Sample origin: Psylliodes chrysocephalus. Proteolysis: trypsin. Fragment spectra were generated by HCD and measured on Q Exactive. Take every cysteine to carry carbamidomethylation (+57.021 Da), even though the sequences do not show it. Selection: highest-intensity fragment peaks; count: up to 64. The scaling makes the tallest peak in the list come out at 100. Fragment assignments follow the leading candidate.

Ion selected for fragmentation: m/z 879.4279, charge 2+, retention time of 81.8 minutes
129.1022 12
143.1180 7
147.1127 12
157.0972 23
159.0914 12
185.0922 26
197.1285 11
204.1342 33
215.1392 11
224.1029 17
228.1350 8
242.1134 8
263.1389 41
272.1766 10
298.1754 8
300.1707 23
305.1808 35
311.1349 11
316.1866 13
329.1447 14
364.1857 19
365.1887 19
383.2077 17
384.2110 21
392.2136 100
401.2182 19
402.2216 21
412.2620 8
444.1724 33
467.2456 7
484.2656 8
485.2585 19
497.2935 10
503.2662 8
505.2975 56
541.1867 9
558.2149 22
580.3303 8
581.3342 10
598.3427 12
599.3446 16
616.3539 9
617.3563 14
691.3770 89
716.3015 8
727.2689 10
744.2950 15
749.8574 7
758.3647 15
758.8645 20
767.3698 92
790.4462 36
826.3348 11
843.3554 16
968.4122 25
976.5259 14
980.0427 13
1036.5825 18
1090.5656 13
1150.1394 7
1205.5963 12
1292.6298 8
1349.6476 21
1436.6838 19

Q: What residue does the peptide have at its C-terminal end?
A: Lysine, i.e. K.

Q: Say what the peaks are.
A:
m/z 129.1022: y1-H2O
m/z 147.1127: y1
m/z 157.0972: int(PS-CO)
m/z 159.0914: imm(W)
m/z 185.0922: int(PS)
m/z 197.1285: a2
m/z 204.1342: y2
m/z 224.1029: int(PSG-H2O)
m/z 242.1134: int(PSG)
m/z 272.1766: int(WL-CO)
m/z 298.1754: int(IPS)
m/z 300.1707: int(WL)
m/z 305.1808: y3
m/z 329.1447: int(PSGS)
m/z 392.2136: y4
m/z 444.1724: int(PSGSD)
m/z 505.2975: y5
m/z 558.2149: int(PSGSDN)
m/z 691.3770: y6
m/z 758.3647: y14-H2O 2+
m/z 758.8645: y14-H2O 2+ iso1
m/z 767.3698: y14 2+
m/z 790.4462: y7
m/z 968.4122: b9
m/z 976.5259: y8
m/z 1090.5656: y9
m/z 1205.5963: y10
m/z 1292.6298: y11
m/z 1349.6476: y12
m/z 1436.6838: y13

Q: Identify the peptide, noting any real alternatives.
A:
#1 (pyro)-QIPSGSDNWVWLSTGK	99%

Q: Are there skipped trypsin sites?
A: No site was missed.

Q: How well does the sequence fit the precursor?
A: -0.5 ppm, based on a calculated m/z of 879.4283.

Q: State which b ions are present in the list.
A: b9.